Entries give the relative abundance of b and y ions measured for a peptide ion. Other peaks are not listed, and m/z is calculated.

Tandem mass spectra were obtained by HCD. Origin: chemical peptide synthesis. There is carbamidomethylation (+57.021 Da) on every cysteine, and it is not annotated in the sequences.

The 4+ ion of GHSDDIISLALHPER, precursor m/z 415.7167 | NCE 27
> 175.119 | 107 = y1
> 195.088 | 211 = b2
> 269.640 | 241 = y4++
> 282.120 | 51 = b3
> 308.175 | 15 = y8+++
> 326.182 | 127 = y5++
> 361.701 | 369 = y6++
> 397.147 | 56 = b4
> 401.214 | 689 = y3
> 418.243 | 245 = y7++
> 461.759 | 999 = y8++
> 512.174 | 623 = b5
> 518.301 | 158 = y9++
> 538.273 | 442 = y4
> 625.258 | 867 = b6
> 651.357 | 230 = y5
> 722.394 | 394 = y6
> 738.342 | 42 = b7
> 835.478 | 40 = y7
> 922.510 | 48 = y8

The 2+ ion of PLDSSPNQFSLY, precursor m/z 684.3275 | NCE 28
> 182.081 | 999 = y1
> 211.144 | 81 = b2
> 295.165 | 697 = y2
> 326.171 | 215 = b3
> 382.197 | 113 = y3
> 413.203 | 110 = b4
> 500.235 | 436 = b5
> 529.266 | 132 = y4
> 597.288 | 50 = b6
> 657.324 | 33 = y5
> 711.331 | 240 = b7
> 839.389 | 747 = b8
> 868.420 | 209 = y7
> 955.452 | 30 = y8
> 986.458 | 291 = b9
> 1073.490 | 501 = b10
> 1186.574 | 218 = b11

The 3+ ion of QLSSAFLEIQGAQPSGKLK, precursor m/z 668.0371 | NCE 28
> 147.113 | 137 = y1
> 242.150 | 298 = b2
> 260.197 | 97 = y2
> 315.203 | 129 = y6++
> 329.182 | 38 = b3
> 414.751 | 25 = y8++
> 443.261 | 76 = y9++
> 445.313 | 59 = y4
> 507.291 | 149 = y10++
> 532.345 | 38 = y5
> 563.833 | 213 = y11++
> 628.354 | 319 = y12++
> 629.398 | 999 = y6
> 634.320 | 67 = b6
> 684.896 | 541 = y13++
> 747.404 | 38 = b7
> 757.457 | 123 = y7
> 758.430 | 915 = y14++
> 793.949 | 454 = y15++
> 828.494 | 159 = y8
> 837.465 | 335 = y16++
> 871.957 | 49 = b17++
> 876.446 | 202 = b8
> 880.981 | 956 = y17++
> 885.515 | 895 = y9
> 937.523 | 82 = y18++
> 989.530 | 26 = b9
> 1013.574 | 352 = y10
> 1126.658 | 206 = y11
> 1255.700 | 121 = y12
> 1368.785 | 57 = y13

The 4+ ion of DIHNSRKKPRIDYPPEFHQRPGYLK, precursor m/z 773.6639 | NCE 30
> 147.113 | 613 = y1
> 260.197 | 210 = y2
> 366.177 | 58 = b3
> 487.608 | 52 = b12+++
> 499.780 | 296 = y8++
> 541.962 | 88 = b13+++
> 573.314 | 714 = y9++
> 574.313 | 283 = b14+++
> 577.334 | 172 = y5
> 616.852 | 87 = b10++
> 649.678 | 132 = b16+++
> 673.394 | 82 = b11++
> 686.362 | 49 = y11++
> 698.701 | 53 = b17+++
> 730.908 | 999 = b12++
> 733.436 | 210 = y6
> 734.888 | 180 = y12++
> 744.387 | 124 = b18+++
> 787.073 | 87 = b19+++
> 790.434 | 56 = y19+++
> 812.439 | 390 = b13++
> 816.420 | 288 = y13++
> 839.107 | 267 = b20+++
> 861.494 | 410 = y7
> 871.458 | 50 = b21+++
> 871.478 | 50 = y21+++
> 890.465 | 140 = b22+++
> 909.492 | 61 = b15++
> 909.493 | 61 = y22+++
> 930.476 | 48 = y15++
> 944.820 | 376 = b23+++
> 982.514 | 542 = b24+++
> 998.553 | 161 = y8
> 1047.548 | 369 = b17++
> 1116.077 | 45 = b18++

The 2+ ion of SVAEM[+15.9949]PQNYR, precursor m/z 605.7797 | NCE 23
> 175.119 | 37 = y1
> 187.108 | 275 = b2
> 258.145 | 155 = b3
> 338.182 | 60 = y2
> 339.172 | 32 = y5++
> 387.187 | 135 = b4
> 412.690 | 159 = y6++
> 452.225 | 68 = y3
> 477.211 | 107 = y7++
> 512.729 | 787 = y8++
> 534.223 | 220 = b5
> 562.264 | 40 = y9++
> 580.284 | 21 = y4
> 631.276 | 4 = b6
> 677.337 | 999 = y5
> 759.334 | 16 = b7
> 824.372 | 272 = y6
> 873.377 | 16 = b8
> 953.415 | 164 = y7
> 1024.452 | 354 = y8
> 1036.440 | 13 = b9

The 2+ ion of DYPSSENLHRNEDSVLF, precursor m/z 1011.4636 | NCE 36
> 166.086 | 349 = y1
> 279.098 | 767 = b2
> 279.170 | 592 = y2
> 376.150 | 121 = b3
> 721.818 | 617 = b12++
> 779.332 | 794 = b13++
> 822.848 | 891 = b14++
> 872.382 | 249 = b15++
> 906.384 | 102 = b8
> 979.484 | 766 = y8
> 1043.443 | 225 = b9
> 1116.543 | 999 = y9
> 1199.544 | 112 = b10
> 1229.627 | 326 = y10
> 1343.670 | 548 = y11
> 1472.713 | 267 = y12
> 1557.656 | 305 = b13
> 1559.745 | 360 = y13
> 1646.777 | 307 = y14
> 1743.830 | 526 = y15

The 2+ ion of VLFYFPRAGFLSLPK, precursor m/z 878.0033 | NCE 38
> 147.113 | 274 = y1
> 213.160 | 290 = b2
> 244.166 | 999 = y2
> 357.250 | 40 = y3
> 360.228 | 137 = b3
> 444.282 | 12 = y4
> 523.292 | 13 = b4
> 557.366 | 7 = y5
> 670.360 | 8 = b5
> 761.456 | 7 = y7
> 832.493 | 7 = y8
> 923.514 | 27 = b7
> 1085.647 | 99 = y10
> 1198.641 | 43 = b10
> 1232.715 | 56 = y11
> 1311.725 | 27 = b11
> 1395.778 | 60 = y12
> 1398.757 | 167 = b12
> 1511.841 | 50 = b13
> 1542.847 | 46 = y13

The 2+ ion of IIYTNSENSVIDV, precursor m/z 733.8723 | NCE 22
> 118.086 | 81 = y1
> 227.175 | 219 = b2
> 233.113 | 999 = y2
> 346.197 | 205 = y3
> 1022.479 | 270 = b9
> 1121.547 | 452 = b10
> 1234.631 | 188 = b11